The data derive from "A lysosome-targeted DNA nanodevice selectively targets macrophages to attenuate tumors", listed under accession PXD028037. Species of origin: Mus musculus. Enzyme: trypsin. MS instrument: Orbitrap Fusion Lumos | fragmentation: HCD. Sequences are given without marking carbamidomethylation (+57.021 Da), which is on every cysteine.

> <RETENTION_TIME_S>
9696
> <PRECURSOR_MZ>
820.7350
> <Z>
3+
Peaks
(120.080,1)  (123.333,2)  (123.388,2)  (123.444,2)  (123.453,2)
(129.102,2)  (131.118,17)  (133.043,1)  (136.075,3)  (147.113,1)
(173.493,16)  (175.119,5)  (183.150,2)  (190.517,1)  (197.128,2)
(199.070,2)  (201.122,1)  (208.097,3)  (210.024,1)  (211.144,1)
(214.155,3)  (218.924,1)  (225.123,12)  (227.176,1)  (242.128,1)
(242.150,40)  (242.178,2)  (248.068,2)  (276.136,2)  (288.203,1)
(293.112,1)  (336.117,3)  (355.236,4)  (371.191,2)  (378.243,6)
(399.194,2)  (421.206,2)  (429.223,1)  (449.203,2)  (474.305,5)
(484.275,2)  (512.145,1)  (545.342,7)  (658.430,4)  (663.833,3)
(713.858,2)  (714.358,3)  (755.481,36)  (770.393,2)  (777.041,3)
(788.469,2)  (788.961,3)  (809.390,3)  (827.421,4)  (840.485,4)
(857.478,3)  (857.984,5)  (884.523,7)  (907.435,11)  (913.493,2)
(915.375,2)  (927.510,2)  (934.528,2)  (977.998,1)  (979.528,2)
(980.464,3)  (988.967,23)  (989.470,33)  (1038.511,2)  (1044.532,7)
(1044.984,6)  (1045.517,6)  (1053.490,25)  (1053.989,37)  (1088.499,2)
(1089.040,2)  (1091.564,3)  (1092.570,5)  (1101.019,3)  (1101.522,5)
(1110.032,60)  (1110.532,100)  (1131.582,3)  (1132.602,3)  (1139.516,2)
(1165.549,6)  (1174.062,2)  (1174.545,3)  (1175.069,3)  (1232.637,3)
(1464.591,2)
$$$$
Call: no reliable match
Observed mass: 2459.183 Da